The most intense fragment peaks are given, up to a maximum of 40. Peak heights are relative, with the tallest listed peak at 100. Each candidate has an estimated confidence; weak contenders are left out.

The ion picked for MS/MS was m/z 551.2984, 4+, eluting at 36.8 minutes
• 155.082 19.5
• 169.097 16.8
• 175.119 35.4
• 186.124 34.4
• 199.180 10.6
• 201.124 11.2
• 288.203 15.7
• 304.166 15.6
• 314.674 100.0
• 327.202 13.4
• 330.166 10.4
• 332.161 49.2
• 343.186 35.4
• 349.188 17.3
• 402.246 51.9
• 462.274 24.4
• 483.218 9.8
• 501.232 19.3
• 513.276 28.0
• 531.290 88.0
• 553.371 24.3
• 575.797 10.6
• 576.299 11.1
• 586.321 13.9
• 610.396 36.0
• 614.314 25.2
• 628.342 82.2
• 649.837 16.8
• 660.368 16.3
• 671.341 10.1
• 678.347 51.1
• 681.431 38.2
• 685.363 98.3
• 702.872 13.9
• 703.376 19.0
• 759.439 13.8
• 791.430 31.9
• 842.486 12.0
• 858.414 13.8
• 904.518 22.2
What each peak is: y1 +R at 175.119, y2 +L at 288.203, y3 +N at 402.246, y4 +E at 531.290, y5 +P at 628.342, y5 2+ at 314.674, y6 +G at 685.363, y6 2+ at 343.186, y12 2+ at 649.837, b2 +[+57.0215]-YK at 349.188, b3 +I at 462.274, b5 +TD at 678.347, b6 +I at 791.430, b7 +I at 904.518, b12 2+ at 702.872, y4-H2O at 513.276, b2-NH3 at 332.161, GP internal at 155.082, GK internal at 186.124, ITD internal at 330.166, b12 2+ M+1 at 703.376
Proposed sequence: [+57.0215]-YKITDIIGKEEGIGPENLR (leaning, 65%) / YK[+57.0215]ITDIIGKEEGIGPENLR (doubtful, 5%)
Measured neutral mass: 2201.164 Da

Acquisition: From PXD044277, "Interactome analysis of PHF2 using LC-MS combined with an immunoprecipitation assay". In terms of species, the sample is from Homo sapiens. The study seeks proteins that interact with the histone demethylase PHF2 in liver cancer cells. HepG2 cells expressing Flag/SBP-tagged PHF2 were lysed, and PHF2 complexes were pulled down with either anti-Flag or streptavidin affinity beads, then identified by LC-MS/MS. Recorded for this sample: strain: HepG2; material: cells; genotype: overexpression of Flag/SBP-tagged PHF2; extract: streptavidin affinity pull-down; treatment: bait: Flag/SBP-PHF2. Enzymatic digestion was performed using trypsin. How were the spectra acquired? On Q Exactive, using HCD.